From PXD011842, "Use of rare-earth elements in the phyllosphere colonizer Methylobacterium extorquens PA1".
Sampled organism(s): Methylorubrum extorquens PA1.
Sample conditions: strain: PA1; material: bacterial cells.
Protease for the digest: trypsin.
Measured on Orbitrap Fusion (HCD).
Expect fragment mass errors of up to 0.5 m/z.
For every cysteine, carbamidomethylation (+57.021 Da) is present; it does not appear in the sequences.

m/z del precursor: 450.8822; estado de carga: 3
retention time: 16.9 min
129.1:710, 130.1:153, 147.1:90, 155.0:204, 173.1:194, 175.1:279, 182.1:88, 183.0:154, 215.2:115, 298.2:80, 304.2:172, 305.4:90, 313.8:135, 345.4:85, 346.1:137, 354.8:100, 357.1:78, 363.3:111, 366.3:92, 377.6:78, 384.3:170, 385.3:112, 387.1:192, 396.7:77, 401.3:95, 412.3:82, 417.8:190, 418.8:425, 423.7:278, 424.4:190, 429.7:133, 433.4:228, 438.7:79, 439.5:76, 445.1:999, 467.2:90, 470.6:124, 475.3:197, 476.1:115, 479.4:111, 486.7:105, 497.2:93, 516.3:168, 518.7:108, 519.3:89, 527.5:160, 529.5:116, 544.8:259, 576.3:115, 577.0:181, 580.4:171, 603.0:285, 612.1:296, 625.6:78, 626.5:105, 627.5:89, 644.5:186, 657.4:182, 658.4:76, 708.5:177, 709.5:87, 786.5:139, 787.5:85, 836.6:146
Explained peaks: y(1) +R (175.1) | y(2) +E (304.2) | y(3) +E (433.4) | y(4) +M(+15.99) (580.4) | y(5) +Q (708.5) | y(5)++ (354.8) | y(6) +K (836.6) | y(6)++ (418.8) | y(7)++ +I (475.3) | y(10)++ +ADS (612.1) | b(3)-NH3 (298.2) | b(4)-H2O (384.3) | b(6)-H2O (625.6) | precursor-H2O+++ (445.1) | y(5) 13C (709.5)
Candidate: QADSIKQM(+15.99)EER, 99%
PTMs: oxidation on M8
Molecular formula: C53H91N17O22S
Precursor neutral mass: 1349.625 Da